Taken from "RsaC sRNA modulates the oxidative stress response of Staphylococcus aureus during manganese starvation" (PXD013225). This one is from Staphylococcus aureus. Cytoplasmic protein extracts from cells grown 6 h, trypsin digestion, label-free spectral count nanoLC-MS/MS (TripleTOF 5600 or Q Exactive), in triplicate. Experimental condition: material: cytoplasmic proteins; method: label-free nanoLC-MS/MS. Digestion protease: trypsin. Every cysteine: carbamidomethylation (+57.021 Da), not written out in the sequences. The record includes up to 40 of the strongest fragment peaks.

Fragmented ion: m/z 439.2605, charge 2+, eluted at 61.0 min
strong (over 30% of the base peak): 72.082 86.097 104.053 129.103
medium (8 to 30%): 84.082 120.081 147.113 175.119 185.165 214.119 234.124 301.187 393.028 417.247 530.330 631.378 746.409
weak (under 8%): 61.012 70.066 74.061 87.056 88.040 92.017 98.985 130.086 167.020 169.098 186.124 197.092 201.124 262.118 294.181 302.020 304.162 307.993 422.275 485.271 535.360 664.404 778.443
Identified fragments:
147.113,y1 +K
294.181,y2 +F
422.275,y3 +K
535.360,y4 +I
664.404,y5 +E
778.443,y6 +N
214.119,b2 +VN
129.103,y1-18
130.086,y1-17
197.092,b2-17
186.124,a2
485.271,int. NEIK
72.082,immonium V
84.082,immonium K-17
86.097,immonium L/I
87.056,immonium N
120.081,immonium F
Candidate sequences:
  VNEIKFK - 99%
Elemental formula: C41H68N10O11
Monoisotopic mass: 876.5069 Da
Precursor mass error: -0.5 ppm
Matched intensity: 58%
Cleavages seen: 6 of 6
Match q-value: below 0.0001
From protein: Trigger factor (tig, P66934)
Residues: 239-245
Species: Staphylococcus aureus
Neutral mass: 876.506 Da